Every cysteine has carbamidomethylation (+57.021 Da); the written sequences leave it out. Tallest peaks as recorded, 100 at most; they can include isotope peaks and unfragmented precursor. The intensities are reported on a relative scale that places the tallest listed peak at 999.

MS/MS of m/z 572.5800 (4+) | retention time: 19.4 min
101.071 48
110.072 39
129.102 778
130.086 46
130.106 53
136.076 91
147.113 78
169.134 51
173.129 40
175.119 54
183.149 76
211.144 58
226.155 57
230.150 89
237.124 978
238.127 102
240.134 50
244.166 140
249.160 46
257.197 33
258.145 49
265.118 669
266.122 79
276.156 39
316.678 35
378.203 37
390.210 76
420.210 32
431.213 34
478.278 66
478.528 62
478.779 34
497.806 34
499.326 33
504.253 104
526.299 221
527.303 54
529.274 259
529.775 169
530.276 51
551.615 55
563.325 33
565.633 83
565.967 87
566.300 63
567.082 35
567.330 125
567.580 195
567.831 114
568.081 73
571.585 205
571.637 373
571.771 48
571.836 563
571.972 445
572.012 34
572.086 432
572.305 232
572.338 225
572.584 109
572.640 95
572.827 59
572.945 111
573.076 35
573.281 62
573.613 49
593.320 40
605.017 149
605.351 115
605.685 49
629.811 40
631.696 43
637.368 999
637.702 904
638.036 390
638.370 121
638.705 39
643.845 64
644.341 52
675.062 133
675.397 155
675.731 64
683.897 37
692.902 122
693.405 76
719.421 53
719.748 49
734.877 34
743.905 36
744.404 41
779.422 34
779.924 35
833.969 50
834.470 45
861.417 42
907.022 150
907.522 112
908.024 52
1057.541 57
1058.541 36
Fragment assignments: 147.113 y1, 244.166 y2, 526.299 y5, 907.022 y16²⁺, 605.017 y16³⁺, 637.368 y17³⁺, 478.278 y17⁴⁺, 675.062 y18³⁺, 265.118 b2, 378.203 b3, 129.102 y1-H2O, 130.086 y1-NH3, 226.155 y2-H2O, 692.902 y12-NH3²⁺, 237.124 a2, 183.149 internal-IP-CO, 211.144 internal-IP, 230.150 internal-TK, 257.197 internal-KK, 136.076 immonium Y, 130.106 y1-H2O M+1, 238.127 a2 M+1, 266.122 b2 M+1, 478.528 y17⁴⁺ M+1, 478.779 y17⁴⁺ M+2, 527.303 y5 M+1, 605.351 y16³⁺ M+1, 605.685 y16³⁺ M+2, 637.702 y17³⁺ M+1, 638.036 y17³⁺ M+2, 638.370 y17³⁺ M+3, 675.397 y18³⁺ M+1, 675.731 y18³⁺ M+2, 693.405 y12-NH3²⁺ M+1, 907.522 y16²⁺ M+1, 908.024 y16²⁺ M+2
Best hit: TYIPPKGETKKKFKDPNAPK, strong, 90%
Molecular formula: C106H171N27O29
Calculated monoisotopic mass: 2286.2736 Da
Precursor mass error: +7.5 ppm
Matched intensity: 55%
Bonds covered: 6 of 19
Order taken from the database: T1-Y2, P5-D15, P16-A18

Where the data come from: Sample source (organism): Homo sapiens. Sample conditions: strain: K562; material: cytoplasmic fraction; extract: total protein; method: nanoLC-MS/MS Q Exactive Plus, data-dependent; fraction: unfractionated. The peptides result from digestion with trypsin. The technique used to fragment the peptides was HCD.